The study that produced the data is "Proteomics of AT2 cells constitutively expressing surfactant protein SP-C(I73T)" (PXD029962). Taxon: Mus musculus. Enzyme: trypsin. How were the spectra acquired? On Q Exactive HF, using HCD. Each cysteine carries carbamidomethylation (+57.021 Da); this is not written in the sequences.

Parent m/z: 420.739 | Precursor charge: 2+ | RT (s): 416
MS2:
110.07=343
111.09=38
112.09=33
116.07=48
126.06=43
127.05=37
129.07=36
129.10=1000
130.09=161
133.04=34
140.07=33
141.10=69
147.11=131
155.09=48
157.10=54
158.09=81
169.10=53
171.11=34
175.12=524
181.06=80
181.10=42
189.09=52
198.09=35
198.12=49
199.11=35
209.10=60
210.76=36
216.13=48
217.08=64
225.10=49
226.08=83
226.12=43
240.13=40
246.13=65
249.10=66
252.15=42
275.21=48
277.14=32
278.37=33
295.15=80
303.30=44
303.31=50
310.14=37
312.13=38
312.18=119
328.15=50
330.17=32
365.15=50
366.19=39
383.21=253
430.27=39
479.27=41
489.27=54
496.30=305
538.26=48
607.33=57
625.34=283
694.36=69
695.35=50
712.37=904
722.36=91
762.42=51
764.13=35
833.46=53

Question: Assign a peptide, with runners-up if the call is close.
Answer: KSEIAHR
Probability: 99%

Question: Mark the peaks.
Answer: 110.07 imm. H, 112.09 imm. R-NH3, 158.09 y1-NH3, 175.12 y1, 189.09 internal SE-CO, 198.12 b2-H2O, 199.11 b2-NH3, 209.10 internal AH, 216.13 b2, 217.08 internal SE, 295.15 y2-NH3, 312.18 y2, 328.15 b3-NH3, 330.17 internal SEI, 366.19 y3-NH3, 383.21 y3, 479.27 y4-NH3, 496.30 y4, 607.33 y5-H2O, 625.34 y5, 694.36 y6-H2O, 695.35 y6-NH3, 712.37 y6

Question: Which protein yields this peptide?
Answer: Albumin (Alb, P07724), residues 28 to 34 (other genes whose proteins hold it: 1).

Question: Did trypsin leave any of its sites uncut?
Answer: 1, C-terminal to K1.

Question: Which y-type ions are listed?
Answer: y1, y2, y3, y4, y5 and y6.